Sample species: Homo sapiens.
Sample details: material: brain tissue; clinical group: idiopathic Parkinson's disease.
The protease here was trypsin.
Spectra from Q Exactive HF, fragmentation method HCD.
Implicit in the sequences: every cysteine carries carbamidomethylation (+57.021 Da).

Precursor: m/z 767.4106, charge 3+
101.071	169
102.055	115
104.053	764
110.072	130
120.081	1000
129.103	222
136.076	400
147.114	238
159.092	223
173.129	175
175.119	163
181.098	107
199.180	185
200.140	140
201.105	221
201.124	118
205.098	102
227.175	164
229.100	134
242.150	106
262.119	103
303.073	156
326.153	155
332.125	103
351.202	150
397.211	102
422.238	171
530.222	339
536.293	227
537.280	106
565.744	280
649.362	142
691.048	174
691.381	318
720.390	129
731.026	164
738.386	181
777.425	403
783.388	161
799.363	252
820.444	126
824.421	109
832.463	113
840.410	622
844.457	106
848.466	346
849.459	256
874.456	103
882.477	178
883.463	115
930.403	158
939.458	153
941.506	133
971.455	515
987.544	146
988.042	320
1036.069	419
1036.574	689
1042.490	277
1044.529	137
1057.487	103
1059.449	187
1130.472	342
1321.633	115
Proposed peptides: {"MPPPLPTRVDFSLAGALNAGFK selected as M+1": "25%", "MPPPLPTR(cit)VDFSLAGALNAGFK": "5%"}
Neutral mass: 2299.210 Da (M+1 peak)
Matched peaks (best match): imm(F) 120.081, imm(M) 104.053, y_20++ 13C 1036.574, y_20++ 1036.069, y_8 777.425, y_9 848.466, y_19++ 13C 988.042, y_20+++ 13C 691.381, y_1 147.114, b_5 536.293, y_1-H2O 129.103, a_2 201.105, b_17++ 882.477, y_20+++ 691.048, y_4 422.238, b_3 326.153, y_3 351.202, y_19++ 987.544, y_6 649.362, b_2 229.100, int. LAG 242.150